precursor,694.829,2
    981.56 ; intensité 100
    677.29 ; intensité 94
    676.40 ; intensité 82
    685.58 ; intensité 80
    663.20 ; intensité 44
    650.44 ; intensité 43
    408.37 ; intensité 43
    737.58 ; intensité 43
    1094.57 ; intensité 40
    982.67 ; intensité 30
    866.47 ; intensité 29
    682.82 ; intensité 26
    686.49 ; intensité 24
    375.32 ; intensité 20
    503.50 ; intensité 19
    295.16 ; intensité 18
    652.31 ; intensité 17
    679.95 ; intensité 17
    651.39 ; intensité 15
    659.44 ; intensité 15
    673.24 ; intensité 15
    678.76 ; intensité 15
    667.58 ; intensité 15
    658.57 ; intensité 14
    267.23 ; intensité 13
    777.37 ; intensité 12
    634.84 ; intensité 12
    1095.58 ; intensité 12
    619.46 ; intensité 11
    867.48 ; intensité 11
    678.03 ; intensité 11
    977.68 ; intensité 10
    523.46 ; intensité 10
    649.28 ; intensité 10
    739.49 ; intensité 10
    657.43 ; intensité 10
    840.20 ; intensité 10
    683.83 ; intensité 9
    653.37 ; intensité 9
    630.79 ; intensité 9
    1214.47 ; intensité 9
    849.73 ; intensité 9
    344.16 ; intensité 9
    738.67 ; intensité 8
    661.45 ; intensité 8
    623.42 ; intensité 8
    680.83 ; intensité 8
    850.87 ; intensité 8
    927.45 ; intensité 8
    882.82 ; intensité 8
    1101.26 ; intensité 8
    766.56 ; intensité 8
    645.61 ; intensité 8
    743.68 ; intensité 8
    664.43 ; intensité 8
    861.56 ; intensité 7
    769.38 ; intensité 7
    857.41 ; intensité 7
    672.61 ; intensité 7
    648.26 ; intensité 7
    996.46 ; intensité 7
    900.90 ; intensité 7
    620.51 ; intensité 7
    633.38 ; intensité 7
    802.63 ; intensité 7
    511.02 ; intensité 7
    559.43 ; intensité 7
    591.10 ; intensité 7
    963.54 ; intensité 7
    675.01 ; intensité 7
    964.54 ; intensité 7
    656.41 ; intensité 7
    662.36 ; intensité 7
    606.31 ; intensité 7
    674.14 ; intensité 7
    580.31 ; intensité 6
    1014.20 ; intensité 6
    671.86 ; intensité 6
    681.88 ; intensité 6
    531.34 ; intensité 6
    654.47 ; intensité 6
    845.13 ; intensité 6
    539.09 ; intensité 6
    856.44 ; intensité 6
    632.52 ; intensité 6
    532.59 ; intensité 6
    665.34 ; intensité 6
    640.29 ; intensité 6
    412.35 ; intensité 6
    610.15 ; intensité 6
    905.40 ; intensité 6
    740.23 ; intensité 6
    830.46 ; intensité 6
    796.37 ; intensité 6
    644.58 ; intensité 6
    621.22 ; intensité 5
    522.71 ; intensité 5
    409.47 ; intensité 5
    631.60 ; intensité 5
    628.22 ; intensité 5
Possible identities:
#1 M[+15.9949]FIDESFQSLR, probability 0.99
Mods: oxidation on M1
Explained intensity: 42%
Bonds covered: 8 of 10
Measured neutral mass: 1387.643 Da
Stretches of unproven order: M1-F2, S9-L10
What each peak is:
- a2, 267.23
- b2, 295.16
- y3, 375.32
- b3, 408.37
- b3 isotope, 409.47
- y4, 503.50
- y5-H2O, 632.52
- y5-NH3, 633.38
- y5, 650.44
- y5 isotope, 651.39
- b5, 652.31
- b5 isotope, 653.37
- prec-H2O^2, 685.58
- y6, 737.58
- y6 isotope, 738.67
- b6, 739.49
- y7, 866.47
- y7 isotope, 867.48
- y8-H2O, 963.54
- y8, 981.56
- y8 isotope, 982.67
- b8-H2O, 996.46
- y9, 1094.57
- y9 isotope, 1095.58
- b10, 1214.47

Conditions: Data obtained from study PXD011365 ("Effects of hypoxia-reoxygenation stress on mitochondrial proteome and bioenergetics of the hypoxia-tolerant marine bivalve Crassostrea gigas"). The biological material was derived from Magallana gigas. The sample: material: gill mitochondria. The proteins underwent trypsin digestion. The peptide ions were fragmented by CID. Expect fragment mass errors of up to 0.5 m/z.